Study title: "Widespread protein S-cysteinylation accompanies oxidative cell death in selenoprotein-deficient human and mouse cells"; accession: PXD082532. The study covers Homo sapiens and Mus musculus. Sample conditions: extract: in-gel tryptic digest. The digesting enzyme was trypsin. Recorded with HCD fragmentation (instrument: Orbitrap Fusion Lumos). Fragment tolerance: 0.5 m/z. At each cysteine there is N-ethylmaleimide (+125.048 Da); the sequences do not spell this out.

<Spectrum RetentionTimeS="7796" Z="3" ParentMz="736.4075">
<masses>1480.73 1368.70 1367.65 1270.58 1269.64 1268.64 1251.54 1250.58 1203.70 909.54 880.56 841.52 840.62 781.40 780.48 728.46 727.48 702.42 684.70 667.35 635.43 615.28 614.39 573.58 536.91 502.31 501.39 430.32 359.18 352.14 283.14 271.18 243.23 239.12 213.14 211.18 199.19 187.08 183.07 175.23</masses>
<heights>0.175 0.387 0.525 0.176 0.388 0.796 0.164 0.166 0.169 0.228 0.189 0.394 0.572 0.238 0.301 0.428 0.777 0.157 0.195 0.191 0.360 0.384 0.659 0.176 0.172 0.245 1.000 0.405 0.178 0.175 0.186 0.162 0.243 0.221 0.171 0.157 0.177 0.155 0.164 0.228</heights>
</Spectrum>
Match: [+42.0106]-IHFGGLIEEDDVILLAAALR - 45%
Precursor neutral mass: 2206.201 Da
Peak labels: y5 501.39; b11 1268.64; y7 727.48; y6 614.39; y8 840.62; b12 1367.65; y7 isotope 728.46; y4 430.32; y8 isotope 841.52; b11 isotope 1269.64; b12 isotope 1368.70; b7 780.48; y5 isotope 502.31; y1 175.23; b8 909.54; b12++ or y19+++ 684.70; b6 667.35; b16-H2O++ 880.56; y3 359.18; b13 1480.73; b11-H2O 1250.58; b11-H2O isotope 1251.54; y2-NH3 271.18